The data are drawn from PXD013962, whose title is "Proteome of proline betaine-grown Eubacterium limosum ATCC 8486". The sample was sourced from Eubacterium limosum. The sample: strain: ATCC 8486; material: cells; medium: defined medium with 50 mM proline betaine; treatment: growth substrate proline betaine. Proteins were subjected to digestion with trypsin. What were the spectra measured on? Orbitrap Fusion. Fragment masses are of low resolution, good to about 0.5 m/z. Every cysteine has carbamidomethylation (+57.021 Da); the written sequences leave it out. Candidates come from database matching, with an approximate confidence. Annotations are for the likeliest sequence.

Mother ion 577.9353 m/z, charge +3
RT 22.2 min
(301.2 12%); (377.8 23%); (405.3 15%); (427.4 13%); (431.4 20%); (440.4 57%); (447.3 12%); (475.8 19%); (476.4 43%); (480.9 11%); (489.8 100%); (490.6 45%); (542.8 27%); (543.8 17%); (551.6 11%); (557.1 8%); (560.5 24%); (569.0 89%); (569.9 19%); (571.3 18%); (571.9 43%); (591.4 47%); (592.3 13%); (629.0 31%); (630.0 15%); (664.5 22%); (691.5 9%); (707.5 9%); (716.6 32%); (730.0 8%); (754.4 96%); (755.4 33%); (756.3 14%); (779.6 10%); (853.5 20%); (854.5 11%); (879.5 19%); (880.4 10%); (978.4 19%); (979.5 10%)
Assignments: 301.2 b2, 377.8 y6^2, 405.3 y3, 427.4 y7^2, 431.4 b8-H2O^2, 440.4 b8^2, 476.4 y4, 489.8 b9^2, 571.3 b10^2 or y10^2, 591.4 y5, 629.0 b11^2, 664.5 b12^2, 707.5 b6 or y13-H2O^2, 716.6 y13^2, 730.0 b13^2, 754.4 y6, 755.4 y6 13C, 779.6 b14^2, 853.5 y7, 854.5 y7 13C, 879.5 b8, 880.4 b8 13C, 978.4 b9, 979.5 b9 13C
Hits:
  YHPHGDTAVYDAMVR - 99%
Calculated monoisotopic mass: 1730.7835 Da
Error: +0.3 ppm
Share of listed intensity explained: 64%
Cleavages seen: 8 of 14
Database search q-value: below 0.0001